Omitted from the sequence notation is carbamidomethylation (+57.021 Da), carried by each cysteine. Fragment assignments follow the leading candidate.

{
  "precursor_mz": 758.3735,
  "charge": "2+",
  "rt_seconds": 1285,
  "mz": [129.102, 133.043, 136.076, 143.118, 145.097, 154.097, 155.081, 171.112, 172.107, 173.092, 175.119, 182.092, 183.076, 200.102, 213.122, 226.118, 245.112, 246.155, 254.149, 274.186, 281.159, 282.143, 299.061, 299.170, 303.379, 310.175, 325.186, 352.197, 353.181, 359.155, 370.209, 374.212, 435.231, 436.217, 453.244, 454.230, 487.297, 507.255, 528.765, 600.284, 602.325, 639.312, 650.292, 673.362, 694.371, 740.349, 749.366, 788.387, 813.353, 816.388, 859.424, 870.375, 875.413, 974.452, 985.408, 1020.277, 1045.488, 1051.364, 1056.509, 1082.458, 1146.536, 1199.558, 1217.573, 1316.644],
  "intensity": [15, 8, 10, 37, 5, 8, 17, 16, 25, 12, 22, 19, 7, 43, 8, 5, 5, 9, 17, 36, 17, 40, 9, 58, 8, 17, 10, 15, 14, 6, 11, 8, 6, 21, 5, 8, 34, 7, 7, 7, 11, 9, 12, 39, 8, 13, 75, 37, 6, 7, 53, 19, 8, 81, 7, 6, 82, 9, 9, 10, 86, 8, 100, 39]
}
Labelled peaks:
175.119	y1
246.155	y2
374.212	y3
487.297	y4
602.325	y5
673.362	y6
788.387	y7
859.424	y8
974.452	y9
1045.488	y10
1146.536	y11
1217.573	y12
1316.644	y13
200.102	b2
299.170	b3
370.209	b4
1199.558	y12-H2O
600.284	y12-H2O++
182.092	b2-H2O
183.076	b2-NH3
281.159	b3-H2O
282.143	b3-NH3
352.197	b4-H2O
353.181	b4-NH3
453.244	b5-H2O
454.230	b5-NH3
639.312	b7-H2O
172.107	a2
749.366	precursor-H2O++
143.118	internal AV-CO
145.097	internal AT-CO
155.081	internal AT-H2O
171.112	internal AV
173.092	internal AT
359.155	internal ATAD
Candidate sequences:
1. QAVATADADADLQAR, near certain, 99%
Modifications: none; Share of listed intensity explained: 77%; Bonds covered: 13 of 14; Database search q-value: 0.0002; Neutral mass: 1514.732 Da; Residues whose order the peaks leave open: Q1-A2

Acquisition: Protease: trypsin. Fragmentation was done with HCD.